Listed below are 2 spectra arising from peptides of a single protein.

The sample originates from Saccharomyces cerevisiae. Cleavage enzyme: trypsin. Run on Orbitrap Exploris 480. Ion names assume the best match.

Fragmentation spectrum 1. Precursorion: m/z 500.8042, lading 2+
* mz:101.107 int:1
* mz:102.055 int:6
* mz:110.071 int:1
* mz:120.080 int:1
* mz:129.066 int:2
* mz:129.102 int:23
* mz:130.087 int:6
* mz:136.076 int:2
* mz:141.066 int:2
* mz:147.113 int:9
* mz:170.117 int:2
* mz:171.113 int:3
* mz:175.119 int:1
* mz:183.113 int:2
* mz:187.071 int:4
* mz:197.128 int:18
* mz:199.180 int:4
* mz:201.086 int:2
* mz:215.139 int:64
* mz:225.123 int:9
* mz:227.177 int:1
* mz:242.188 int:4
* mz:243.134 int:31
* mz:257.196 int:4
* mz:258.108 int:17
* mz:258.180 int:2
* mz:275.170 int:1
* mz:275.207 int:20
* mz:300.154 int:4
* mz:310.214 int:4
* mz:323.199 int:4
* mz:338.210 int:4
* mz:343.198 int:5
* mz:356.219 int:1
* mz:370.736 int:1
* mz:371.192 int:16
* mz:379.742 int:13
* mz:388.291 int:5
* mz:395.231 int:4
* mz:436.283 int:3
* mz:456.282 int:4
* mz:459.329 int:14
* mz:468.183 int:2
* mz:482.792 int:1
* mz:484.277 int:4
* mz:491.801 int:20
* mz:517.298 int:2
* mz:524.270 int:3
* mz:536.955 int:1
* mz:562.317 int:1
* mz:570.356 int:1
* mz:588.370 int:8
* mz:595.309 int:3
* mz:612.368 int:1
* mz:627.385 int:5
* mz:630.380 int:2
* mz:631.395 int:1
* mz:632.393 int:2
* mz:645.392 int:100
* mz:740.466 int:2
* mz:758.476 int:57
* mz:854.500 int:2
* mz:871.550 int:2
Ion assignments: 147.113 y1 +K | 275.207 y2 +K | 388.291 y3 +I | 459.329 y4 +A | 588.370 y5 +E | 645.392 y6 +G | 323.199 y6^2 | 758.476 y7 +I | 379.742 y7^2 | 436.283 y8^2 +L | 243.134 b2 +EL | 356.219 b3 +I | 854.500 b8 | 129.102 y1-H2O | 130.087 y1-NH3 | 257.196 y2-H2O | 258.180 y2-NH3 | 570.356 y5-H2O | 627.385 y6-H2O | 740.466 y7-H2O | 370.736 y7-H2O^2 | 225.123 b2-H2O | 338.210 b3-H2O | 395.231 b4-H2O | 524.270 b5-H2O | 595.309 b6-H2O | 102.055 a1 | 215.139 a2 | 491.801 precursor-H2O^2 | 171.113 IG internal | 187.071 GE internal | 199.180 LI-CO internal | 201.086 EA internal | 227.177 LI internal | 242.188 IK internal | 258.108 GEA internal | 300.154 IGE internal | 371.192 IGEA internal | 101.107 imm(K)
Suggested sequence: ELIGEAIKK (99%)

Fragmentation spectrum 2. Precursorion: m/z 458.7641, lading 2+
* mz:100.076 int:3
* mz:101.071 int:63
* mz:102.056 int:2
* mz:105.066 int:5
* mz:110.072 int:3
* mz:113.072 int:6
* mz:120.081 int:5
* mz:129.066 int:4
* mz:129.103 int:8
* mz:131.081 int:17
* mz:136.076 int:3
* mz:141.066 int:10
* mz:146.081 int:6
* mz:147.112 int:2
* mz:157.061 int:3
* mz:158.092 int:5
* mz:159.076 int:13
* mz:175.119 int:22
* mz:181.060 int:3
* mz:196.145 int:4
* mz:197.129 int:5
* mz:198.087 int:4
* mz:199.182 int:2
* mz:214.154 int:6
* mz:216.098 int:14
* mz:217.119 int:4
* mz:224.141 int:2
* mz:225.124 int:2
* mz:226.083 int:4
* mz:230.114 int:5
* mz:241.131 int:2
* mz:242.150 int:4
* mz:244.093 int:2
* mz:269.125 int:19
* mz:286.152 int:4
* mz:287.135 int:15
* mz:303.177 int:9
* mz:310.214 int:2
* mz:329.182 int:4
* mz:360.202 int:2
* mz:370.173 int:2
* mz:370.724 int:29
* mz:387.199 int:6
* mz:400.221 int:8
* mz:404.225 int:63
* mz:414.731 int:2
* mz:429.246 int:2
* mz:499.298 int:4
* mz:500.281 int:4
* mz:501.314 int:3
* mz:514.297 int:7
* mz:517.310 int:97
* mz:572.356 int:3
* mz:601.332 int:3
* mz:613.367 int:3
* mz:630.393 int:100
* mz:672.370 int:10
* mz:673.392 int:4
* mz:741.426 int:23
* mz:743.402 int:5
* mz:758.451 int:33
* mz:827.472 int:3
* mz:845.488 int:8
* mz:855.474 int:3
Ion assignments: 175.119 y1 +R | 303.177 y2 +Q | 404.225 y3 +T | 517.310 y4 +I | 630.393 y5 +L | 758.451 y6 +Q | 845.488 y7 +S | 159.076 b2 +AS | 287.135 b3 +Q | 400.221 b4 +L | 158.092 y1-NH3 | 286.152 y2-NH3 | 387.199 y3-NH3 | 499.298 y4-H2O | 500.281 y4-NH3 | 613.367 y5-NH3 | 741.426 y6-NH3 | 370.724 y6-H2O^2 | 827.472 y7-H2O | 414.731 y7-NH3^2 | 141.066 b2-H2O | 269.125 b3-H2O | 131.081 a2 | 198.087 SQ-H2O internal | 214.154 QL-CO internal | 216.098 SQ internal | 230.114 TQ internal | 242.150 QL internal | 329.182 SQL internal | 101.071 imm(Q)
Suggested sequence: ASQLITQR (99%)

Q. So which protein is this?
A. Prohibitin-2 (PHB2, P50085).

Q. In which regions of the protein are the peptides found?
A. ASQLITQR (167-174), ELIGEAIKK (253-261).

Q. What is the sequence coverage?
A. Covered: 17 of 310 residues = 5%.